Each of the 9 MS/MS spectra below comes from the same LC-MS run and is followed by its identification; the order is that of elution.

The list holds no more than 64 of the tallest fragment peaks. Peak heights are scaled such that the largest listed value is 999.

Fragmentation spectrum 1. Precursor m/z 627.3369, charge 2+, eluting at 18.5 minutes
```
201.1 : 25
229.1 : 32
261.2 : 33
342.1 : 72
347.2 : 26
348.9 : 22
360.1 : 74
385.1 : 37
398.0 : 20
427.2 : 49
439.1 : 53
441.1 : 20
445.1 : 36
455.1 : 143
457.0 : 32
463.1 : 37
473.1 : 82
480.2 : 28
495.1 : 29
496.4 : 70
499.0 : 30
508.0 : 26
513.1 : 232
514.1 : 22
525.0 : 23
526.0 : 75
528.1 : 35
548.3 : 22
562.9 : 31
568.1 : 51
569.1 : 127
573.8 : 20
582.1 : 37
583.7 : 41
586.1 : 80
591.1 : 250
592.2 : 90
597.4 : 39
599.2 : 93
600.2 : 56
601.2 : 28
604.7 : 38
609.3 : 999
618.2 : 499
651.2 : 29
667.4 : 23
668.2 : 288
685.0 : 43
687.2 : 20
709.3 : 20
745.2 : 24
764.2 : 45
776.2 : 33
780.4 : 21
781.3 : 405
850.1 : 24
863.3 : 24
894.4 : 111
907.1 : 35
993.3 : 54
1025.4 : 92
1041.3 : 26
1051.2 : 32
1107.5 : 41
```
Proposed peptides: {"EVMIIVNGHNK": "99%"}
Chemical formula: C54H92N16O16S | Precursor error: -0.4 ppm | Bonds covered: 7 of 10 | Measured neutral mass: 1252.659 Da | Order taken from the database: E1-V2, N7-G8, N10-K11
Peak annotations:
| m/z | ion |
|---|---|
| 229.1 | b2 |
| 342.1 | b3-H2O |
| 360.1 | b3 |
| 398.0 | y3 |
| 445.1 | a4 |
| 455.1 | y4 or b4-H2O |
| 473.1 | b4 |
| 513.1 | y9++ |
| 568.1 | b5-H2O |
| 569.1 | y5 |
| 586.1 | b5 |
| 618.2 | prec-H2O++ |
| 651.2 | y6-NH3 |
| 667.4 | b6-H2O |
| 668.2 | y6 |
| 764.2 | y7-NH3 |
| 781.3 | y7 |
| 894.4 | y8 |
| 993.3 | b9 |
| 1025.4 | y9 |

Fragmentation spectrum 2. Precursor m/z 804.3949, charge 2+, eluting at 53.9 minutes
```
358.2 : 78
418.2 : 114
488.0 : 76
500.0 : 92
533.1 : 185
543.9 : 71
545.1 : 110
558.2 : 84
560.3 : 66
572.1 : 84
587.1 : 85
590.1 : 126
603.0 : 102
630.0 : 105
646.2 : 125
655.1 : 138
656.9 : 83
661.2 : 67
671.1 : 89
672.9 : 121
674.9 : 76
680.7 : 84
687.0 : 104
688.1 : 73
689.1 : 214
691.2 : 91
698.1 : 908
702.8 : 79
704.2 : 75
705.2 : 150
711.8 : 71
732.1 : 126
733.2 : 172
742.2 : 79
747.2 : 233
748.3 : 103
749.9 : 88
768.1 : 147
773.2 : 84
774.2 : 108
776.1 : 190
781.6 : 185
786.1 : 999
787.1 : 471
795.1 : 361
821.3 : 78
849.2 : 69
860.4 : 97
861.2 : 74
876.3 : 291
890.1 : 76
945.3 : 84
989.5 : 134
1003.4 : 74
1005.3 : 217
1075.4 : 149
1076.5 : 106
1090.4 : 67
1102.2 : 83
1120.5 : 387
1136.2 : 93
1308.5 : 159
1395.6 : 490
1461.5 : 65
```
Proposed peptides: {"IVSGMDEETLDTVAK": "99%"}
Chemical formula: C67H114N16O27S | Precursor error: -0.5 ppm | Bonds covered: 10 of 14 | Measured neutral mass: 1606.775 Da | Order taken from the database: I1-V2, G4-M5, T12-A14
Peak annotations:
| m/z | ion |
|---|---|
| 418.2 | y4 |
| 488.0 | b5 |
| 533.1 | y5 |
| 603.0 | b6 |
| 646.2 | y6 |
| 698.1 | y13++ |
| 704.2 | a7 |
| 732.1 | b7 |
| 747.2 | y7 |
| 748.3 | y7 isotope |
| 795.1 | prec-H2O++ |
| 876.3 | y8 |
| 1005.3 | y9 |
| 1075.4 | b10 |
| 1076.5 | b10 isotope |
| 1120.5 | y10 |
| 1308.5 | y12 |
| 1395.6 | y13 |
| 1461.5 | b14 |

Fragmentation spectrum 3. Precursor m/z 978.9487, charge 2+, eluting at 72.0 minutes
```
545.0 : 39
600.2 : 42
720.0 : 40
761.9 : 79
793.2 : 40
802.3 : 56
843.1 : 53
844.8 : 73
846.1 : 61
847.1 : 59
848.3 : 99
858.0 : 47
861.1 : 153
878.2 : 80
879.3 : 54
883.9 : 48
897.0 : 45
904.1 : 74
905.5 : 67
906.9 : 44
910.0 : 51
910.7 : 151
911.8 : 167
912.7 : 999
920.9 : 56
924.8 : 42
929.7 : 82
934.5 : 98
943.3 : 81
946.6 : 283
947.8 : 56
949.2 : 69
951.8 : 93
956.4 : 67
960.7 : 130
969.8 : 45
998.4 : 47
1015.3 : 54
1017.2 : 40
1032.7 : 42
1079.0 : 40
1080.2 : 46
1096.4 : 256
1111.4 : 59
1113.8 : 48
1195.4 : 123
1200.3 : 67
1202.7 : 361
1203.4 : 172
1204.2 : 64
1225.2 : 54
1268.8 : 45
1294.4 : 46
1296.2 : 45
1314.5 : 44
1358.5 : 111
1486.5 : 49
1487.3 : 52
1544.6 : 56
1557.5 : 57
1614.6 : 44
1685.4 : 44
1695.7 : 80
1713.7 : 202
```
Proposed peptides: {"APDEGEYVTM(ox)TFEAGVPK": "99%"}
Chemical formula: C86H129N19O31S | Precursor error: +0.3 ppm | Bonds covered: 11 of 17 | Measured neutral mass: 1955.883 Da | Order taken from the database: P2-E4, G5-E6, T9-M10, T11-F12, P17-K18
Peak annotations:
| m/z | ion |
|---|---|
| 600.2 | y6 |
| 843.1 | b8-H2O |
| 848.3 | y8 |
| 861.1 | b8 |
| 943.3 | y17++ |
| 969.8 | prec-H2O++ |
| 1096.4 | y10 |
| 1195.4 | y11 |
| 1358.5 | y12 |
| 1486.5 | b13 |
| 1544.6 | y14 |
| 1557.5 | b14 |
| 1614.6 | b15 |
| 1695.7 | b16-H2O |
| 1713.7 | b16 |

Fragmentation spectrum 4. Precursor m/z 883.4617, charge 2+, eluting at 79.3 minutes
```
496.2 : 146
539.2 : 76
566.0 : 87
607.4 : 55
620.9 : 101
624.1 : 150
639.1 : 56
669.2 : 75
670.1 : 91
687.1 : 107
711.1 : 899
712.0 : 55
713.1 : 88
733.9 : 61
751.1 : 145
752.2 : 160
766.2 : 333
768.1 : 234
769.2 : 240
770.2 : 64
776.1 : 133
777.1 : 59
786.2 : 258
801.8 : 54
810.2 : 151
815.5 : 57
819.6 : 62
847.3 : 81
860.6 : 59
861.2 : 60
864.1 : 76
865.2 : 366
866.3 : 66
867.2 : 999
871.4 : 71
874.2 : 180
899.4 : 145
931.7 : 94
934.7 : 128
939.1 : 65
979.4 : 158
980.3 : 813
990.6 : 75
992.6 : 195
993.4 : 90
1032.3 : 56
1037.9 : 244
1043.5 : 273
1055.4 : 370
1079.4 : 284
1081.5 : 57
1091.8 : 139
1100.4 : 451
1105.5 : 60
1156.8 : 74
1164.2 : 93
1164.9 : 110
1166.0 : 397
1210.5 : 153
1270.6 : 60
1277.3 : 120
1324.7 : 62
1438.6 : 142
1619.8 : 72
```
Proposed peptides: {"TLINNMVIGVSQGYEK": "99%"}
Chemical formula: C77H128N20O25S | Precursor error: +0.5 ppm | Bonds covered: 11 of 15 | Measured neutral mass: 1764.909 Da | Order taken from the database: T1-L2, G13-E15
Peak annotations:
| m/z | ion |
|---|---|
| 496.2 | y4 |
| 539.2 | b5-NH3 |
| 624.1 | y5 |
| 669.2 | b6-H2O |
| 670.1 | b6-NH3 |
| 687.1 | b6 |
| 711.1 | y6 |
| 712.0 | y6 isotope |
| 769.2 | b7-NH3 |
| 770.2 | b7-NH3 isotope |
| 776.1 | y14++ |
| 786.2 | b7 |
| 810.2 | y7 |
| 867.2 | y8 |
| 871.4 | a8 |
| 874.2 | prec-H2O++ |
| 899.4 | b8 |
| 980.3 | y9 |
| 1055.4 | b10 |
| 1079.4 | y10 |
| 1210.5 | y11 |
| 1270.6 | b12 |
| 1438.6 | y13 |
| 1619.8 | b15 |

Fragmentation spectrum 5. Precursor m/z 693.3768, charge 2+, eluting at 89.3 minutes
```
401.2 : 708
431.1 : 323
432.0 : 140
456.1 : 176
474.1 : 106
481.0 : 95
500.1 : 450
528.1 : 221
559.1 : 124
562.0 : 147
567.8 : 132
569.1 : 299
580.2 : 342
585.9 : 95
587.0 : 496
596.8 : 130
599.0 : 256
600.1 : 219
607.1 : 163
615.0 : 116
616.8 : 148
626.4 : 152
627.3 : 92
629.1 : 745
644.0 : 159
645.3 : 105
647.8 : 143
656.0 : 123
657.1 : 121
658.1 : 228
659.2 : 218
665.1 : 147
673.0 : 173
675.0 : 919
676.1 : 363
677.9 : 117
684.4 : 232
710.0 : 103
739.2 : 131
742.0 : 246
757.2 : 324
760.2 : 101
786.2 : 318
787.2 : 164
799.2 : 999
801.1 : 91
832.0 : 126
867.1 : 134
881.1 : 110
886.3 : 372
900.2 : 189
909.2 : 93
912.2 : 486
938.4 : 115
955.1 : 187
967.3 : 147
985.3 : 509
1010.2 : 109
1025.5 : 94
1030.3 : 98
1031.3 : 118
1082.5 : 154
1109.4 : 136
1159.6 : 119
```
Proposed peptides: {"TAMGLLGIEVPER": "99%"}
Chemical formula: C60H104N16O19S | Precursor error: +0.4 ppm | Bonds covered: 8 of 12 | Measured neutral mass: 1384.739 Da | Order taken from the database: T1-A2, M3-G4, P11-R13
Peak annotations:
| m/z | ion |
|---|---|
| 401.2 | y3 |
| 456.1 | b5-H2O |
| 474.1 | b5 |
| 500.1 | y4 |
| 569.1 | b6-H2O |
| 587.0 | b6 |
| 607.1 | y11++ |
| 629.1 | y5 |
| 644.0 | b7 |
| 684.4 | prec-H2O++ |
| 739.2 | b8-H2O |
| 742.0 | y6 |
| 757.2 | b8 |
| 799.2 | y7 |
| 886.3 | b9 |
| 912.2 | y8 |
| 967.3 | b10-H2O |
| 985.3 | b10 |
| 1025.5 | y9 |
| 1082.5 | y10 or b11 |

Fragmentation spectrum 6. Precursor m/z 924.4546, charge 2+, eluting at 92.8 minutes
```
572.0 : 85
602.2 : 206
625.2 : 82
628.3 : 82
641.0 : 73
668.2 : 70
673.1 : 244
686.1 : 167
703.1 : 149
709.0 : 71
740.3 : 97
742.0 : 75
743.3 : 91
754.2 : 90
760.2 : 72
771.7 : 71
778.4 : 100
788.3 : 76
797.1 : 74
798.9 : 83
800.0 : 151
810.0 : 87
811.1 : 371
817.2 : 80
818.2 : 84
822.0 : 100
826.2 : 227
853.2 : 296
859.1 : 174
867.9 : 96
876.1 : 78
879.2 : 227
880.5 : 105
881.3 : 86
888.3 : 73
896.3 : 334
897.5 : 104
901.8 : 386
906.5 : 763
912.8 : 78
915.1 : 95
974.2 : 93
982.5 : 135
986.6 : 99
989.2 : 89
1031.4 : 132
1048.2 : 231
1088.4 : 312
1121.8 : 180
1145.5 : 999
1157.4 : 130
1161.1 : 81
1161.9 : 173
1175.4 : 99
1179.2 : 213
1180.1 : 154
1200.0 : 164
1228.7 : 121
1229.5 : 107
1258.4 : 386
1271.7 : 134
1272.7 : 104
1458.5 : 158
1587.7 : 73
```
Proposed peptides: {"NGAFSLIGGGDSVAC(nem)INK": "99%"}
Chemical formula: C79H126N22O27S | Precursor error: +3.4 ppm | Bonds covered: 9 of 17 | Measured neutral mass: 1846.895 Da | Order taken from the database: N1-F4, S5-L6, S12-V13, C15-K18
Peak annotations:
| m/z | ion |
|---|---|
| 572.0 | b6-H2O |
| 602.2 | y4 |
| 673.1 | y5 |
| 686.1 | b7-NH3 or y13++ |
| 703.1 | b7 |
| 742.0 | b8-H2O |
| 743.3 | b8-NH3 |
| 754.2 | y6-H2O |
| 760.2 | b8 |
| 817.2 | b9 |
| 915.1 | prec-H2O++ |
| 974.2 | y8 |
| 989.2 | b11 |
| 1031.4 | y9 |
| 1088.4 | y10 |
| 1145.5 | y11 |
| 1157.4 | b13-H2O |
| 1175.4 | b13 |
| 1258.4 | y12 |
| 1458.5 | y14 |

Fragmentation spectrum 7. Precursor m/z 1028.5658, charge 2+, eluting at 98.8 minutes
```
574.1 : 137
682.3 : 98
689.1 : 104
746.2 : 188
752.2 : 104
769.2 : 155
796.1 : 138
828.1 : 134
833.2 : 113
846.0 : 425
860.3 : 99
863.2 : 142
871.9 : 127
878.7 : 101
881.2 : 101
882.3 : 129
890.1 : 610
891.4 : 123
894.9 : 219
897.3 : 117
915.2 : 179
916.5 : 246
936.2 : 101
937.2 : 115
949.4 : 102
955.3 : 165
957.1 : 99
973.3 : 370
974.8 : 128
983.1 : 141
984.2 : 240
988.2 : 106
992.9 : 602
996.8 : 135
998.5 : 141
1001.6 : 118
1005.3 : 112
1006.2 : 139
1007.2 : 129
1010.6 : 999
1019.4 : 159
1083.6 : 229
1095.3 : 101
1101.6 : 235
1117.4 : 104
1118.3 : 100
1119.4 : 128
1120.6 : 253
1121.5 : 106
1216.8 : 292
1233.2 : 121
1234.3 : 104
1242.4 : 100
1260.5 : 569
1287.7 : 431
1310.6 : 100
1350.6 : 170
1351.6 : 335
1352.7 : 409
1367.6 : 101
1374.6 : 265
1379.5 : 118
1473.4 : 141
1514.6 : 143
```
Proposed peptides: {"LIVSENIADQGGITAALTAAK": "90%"}
Chemical formula: C89H154N24O31 | Precursor error: -2.0 ppm | Bonds covered: 7 of 20 | Measured neutral mass: 2055.117 Da | Order taken from the database: L1-E5, N6-I7, A8-D9, G12-I13, T14-A15, A16-K21
Peak annotations:
| m/z | ion |
|---|---|
| 574.1 | y6 |
| 746.2 | y8 |
| 752.2 | b7-NH3 |
| 769.2 | b7 |
| 916.5 | y10 |
| 955.3 | b9 |
| 973.3 | y11 |
| 1019.4 | prec-H2O++ |
| 1083.6 | b10 or y12-H2O |
| 1101.6 | y12 |
| 1287.7 | y14 |
| 1310.6 | b13 |
| 1514.6 | y16 |

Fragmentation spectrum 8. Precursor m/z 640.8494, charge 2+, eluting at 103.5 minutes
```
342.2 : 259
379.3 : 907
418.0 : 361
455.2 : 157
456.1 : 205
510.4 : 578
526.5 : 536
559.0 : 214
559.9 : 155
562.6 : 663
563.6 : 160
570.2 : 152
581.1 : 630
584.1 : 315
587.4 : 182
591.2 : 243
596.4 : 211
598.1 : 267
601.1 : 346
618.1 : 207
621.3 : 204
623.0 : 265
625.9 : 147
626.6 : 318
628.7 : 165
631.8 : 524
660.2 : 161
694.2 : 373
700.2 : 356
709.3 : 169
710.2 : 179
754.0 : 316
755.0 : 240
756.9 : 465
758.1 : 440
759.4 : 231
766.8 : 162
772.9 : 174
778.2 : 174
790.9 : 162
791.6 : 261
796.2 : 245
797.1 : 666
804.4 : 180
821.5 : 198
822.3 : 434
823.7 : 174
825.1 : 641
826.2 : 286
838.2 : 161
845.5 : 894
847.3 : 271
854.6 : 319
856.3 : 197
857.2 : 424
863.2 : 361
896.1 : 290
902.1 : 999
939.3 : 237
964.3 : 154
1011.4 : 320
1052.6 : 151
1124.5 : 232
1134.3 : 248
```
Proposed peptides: {"GVLDAMLYTVAK": "99%"}
Chemical formula: C58H97N13O17S | Precursor error: -0.3 ppm | Bonds covered: 9 of 11 | Measured neutral mass: 1279.684 Da | Order taken from the database: G1-V2, V10-A11
Peak annotations:
| m/z | ion |
|---|---|
| 418.0 | y4 |
| 456.1 | b5 |
| 562.6 | y10++ |
| 581.1 | y5 |
| 631.8 | prec-H2O++ |
| 694.2 | y6 |
| 700.2 | b7 |
| 825.1 | y7 |
| 826.2 | y7 isotope |
| 863.2 | b8 |
| 896.1 | y8 |
| 964.3 | b9 |
| 1011.4 | y9 |
| 1124.5 | y10 |
| 1134.3 | b11 |

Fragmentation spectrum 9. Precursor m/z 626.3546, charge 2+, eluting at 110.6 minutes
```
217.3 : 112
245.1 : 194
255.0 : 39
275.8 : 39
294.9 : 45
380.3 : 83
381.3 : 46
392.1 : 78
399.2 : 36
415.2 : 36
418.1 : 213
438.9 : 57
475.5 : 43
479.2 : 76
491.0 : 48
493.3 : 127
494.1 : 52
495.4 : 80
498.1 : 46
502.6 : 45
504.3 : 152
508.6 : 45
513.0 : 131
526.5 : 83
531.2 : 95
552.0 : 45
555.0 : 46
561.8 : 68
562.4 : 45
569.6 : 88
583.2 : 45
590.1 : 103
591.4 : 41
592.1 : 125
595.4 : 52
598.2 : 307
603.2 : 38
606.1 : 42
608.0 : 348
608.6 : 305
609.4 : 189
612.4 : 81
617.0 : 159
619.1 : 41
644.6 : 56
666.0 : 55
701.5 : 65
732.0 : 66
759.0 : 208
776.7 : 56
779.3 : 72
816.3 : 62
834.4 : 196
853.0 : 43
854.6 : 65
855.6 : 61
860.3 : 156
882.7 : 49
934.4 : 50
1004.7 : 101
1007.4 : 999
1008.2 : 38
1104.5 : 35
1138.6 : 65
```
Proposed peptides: {"LMFTDILGTLK": "99%"}
Chemical formula: C58H98N12O16S | Precursor error: +0.2 ppm | Bonds covered: 7 of 10 | Measured neutral mass: 1250.695 Da | Order taken from the database: G8-K11
Peak annotations:
| m/z | ion |
|---|---|
| 245.1 | b2 |
| 380.3 | y7++ |
| 392.1 | b3 |
| 418.1 | y4 |
| 493.3 | b4 |
| 494.1 | b4 isotope |
| 495.4 | y9-H2O++ |
| 504.3 | y9++ |
| 531.2 | y5 |
| 569.6 | y10++ |
| 590.1 | b5-H2O |
| 608.0 | b5 |
| 617.0 | prec-H2O++ |
| 816.3 | b7-H2O |
| 834.4 | b7 |
| 860.3 | y8 |
| 1007.4 | y9 |
| 1008.2 | y9 isotope |
| 1138.6 | y10 |

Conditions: Proteins were digested with trypsin. Spectra from Orbitrap Fusion Lumos, fragmentation method CID. Expect fragment mass errors of up to 0.5 m/z.